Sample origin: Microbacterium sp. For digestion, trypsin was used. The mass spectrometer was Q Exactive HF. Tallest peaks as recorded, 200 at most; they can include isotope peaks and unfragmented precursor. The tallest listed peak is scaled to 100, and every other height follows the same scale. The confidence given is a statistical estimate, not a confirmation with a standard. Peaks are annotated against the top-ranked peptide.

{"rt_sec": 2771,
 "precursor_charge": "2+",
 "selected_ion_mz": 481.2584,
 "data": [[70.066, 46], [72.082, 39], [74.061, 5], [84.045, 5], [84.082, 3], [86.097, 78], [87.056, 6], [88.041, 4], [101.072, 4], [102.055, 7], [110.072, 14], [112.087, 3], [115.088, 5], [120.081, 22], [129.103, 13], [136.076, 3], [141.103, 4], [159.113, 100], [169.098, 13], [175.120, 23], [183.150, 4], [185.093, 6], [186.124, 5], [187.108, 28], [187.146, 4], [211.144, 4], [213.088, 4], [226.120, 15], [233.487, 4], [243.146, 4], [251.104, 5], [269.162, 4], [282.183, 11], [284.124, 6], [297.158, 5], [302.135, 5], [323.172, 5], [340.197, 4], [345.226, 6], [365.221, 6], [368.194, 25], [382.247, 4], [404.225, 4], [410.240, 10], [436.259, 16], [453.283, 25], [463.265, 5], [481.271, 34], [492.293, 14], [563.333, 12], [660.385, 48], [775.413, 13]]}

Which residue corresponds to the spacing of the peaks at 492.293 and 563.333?
gap=71.040; residue=alanine (A); residue mass=71.037

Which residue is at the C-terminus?
R (arginine).

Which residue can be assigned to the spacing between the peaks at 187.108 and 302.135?
The peaks are 115.027 apart, matching aspartate (D) with residue mass 115.027.

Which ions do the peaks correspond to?
70.066: P immonium, 72.082: V immonium, 86.097: L/I immonium, 88.041: D immonium, 112.087: R-NH3 immonium, 120.081: F immonium, 159.113: a2, 169.098: b2-H2O, 175.120: y1, 185.093: int. DP-CO, 187.108: b2, 213.088: int. DP, 284.124: b3-H2O, 302.135: b3, 345.226: y3, 492.293: y4, 563.333: y5, 660.385: y6, 775.413: y7

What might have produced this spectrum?
SVDPAFLGR [confident]

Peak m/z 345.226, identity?
What appears at m/z 345.226 is y3, namely the last 3 residues (LGR), charge 1+.

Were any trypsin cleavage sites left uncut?
None present.

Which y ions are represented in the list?
y1, y3, y4, y5, y6 and y7.